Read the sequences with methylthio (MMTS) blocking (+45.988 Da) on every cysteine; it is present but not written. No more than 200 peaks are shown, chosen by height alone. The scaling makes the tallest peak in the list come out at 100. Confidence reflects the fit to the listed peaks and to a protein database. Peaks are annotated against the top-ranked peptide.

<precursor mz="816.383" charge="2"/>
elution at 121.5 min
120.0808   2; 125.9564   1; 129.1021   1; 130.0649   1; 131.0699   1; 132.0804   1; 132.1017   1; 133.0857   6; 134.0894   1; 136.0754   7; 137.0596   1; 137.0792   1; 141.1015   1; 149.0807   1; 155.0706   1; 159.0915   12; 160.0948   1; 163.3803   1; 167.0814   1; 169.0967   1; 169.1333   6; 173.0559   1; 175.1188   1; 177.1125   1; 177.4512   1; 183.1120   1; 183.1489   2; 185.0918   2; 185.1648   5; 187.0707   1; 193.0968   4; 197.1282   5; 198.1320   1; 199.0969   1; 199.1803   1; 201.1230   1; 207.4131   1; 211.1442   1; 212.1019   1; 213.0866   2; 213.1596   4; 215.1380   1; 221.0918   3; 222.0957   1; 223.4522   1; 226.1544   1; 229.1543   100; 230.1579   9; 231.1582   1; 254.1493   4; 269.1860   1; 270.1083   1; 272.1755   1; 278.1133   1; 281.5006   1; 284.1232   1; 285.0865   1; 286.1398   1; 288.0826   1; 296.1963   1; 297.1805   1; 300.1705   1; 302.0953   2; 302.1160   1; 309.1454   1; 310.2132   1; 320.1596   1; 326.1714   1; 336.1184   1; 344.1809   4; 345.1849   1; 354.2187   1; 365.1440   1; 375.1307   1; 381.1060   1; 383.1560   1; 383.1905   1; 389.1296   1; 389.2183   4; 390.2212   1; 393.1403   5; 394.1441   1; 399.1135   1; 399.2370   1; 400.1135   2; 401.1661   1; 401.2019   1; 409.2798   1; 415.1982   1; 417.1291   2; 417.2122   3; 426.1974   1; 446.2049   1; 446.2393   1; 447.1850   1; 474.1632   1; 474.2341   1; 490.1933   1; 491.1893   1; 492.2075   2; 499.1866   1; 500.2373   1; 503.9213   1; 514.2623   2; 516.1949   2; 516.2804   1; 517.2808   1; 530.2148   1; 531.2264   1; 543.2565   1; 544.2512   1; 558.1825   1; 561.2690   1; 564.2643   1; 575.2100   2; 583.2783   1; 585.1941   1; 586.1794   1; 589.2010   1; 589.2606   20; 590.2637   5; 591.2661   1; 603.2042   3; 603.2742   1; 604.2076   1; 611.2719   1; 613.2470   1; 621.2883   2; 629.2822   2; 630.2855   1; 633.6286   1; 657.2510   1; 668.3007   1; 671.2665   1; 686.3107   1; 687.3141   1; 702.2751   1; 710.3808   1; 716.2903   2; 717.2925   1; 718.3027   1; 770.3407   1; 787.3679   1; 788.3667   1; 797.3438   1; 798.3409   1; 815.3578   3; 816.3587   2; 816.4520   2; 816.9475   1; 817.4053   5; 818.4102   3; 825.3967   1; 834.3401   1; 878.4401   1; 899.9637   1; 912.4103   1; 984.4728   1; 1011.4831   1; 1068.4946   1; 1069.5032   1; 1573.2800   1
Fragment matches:
y1	132.10
y2	229.15
y3	344.18
y4	401.20
y5	564.26
y6	621.29
b2	213.16
b3	399.24
b4	514.26
b5	629.28
b6	686.31
b8	912.41
b9	1011.48
b10	1068.49
y2-H2O	211.14
y3-H2O	326.17
y4-H2O	383.19
y6-H2O	603.27
b5-H2O	611.27
b6-H2O	668.30
b7-H2O	797.34
a2	185.16
int. PV-CO	169.13
int. DG	173.06
int. DP-CO	185.09
int. GE	187.07
int. GY-CO	193.10
int. PV	197.13
int. DP	213.09
int. GY	221.09
int. PVG	254.15
int. GDP	270.11
int. LW-CO	272.18
int. GYG	278.11
int. GEP	284.12
int. DDG	288.08
int. LW	300.17
int. DGE	302.10
int. VGY	320.16
int. YGD	336.12
int. GYGD	393.14
int. LWD	415.20
int. PVGY	417.21
int. WDDG	474.16
int. PVGYG	474.23
int. PVGYGD	589.26
Imm-Y	136.08
Imm-W	159.09
Imm-Y 13C	137.08
Imm-W 13C	160.09
int. PV 13C	198.13
int. GY 13C	222.10
y2 13C	230.16
y3 13C	345.18
int. GYGD 13C	394.14
int. PVGYGD 13C	590.26
int. PVGYGD 13C2	591.27
b6 13C	687.31
b7-H2O 13C	798.34
b10 13C	1069.50
ID: VLWDDGEPVGYGDPL
ID confidence: high
Modifications: none; Molecular formula: C75H106N16O25; Calculated mass: 1630.7515 Da; Share of listed intensity explained: 70%; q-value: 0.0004; Precursor neutral mass: 1630.751 Da; Peptide ends: one end was not made by the enzyme; Stretches of unproven order: V1-L2, E7-P8

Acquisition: Sample origin: Marchantia polymorpha. Digestion of the proteins employed trypsin. MS instrument: Orbitrap Exploris 480 | fragmentation: HCD.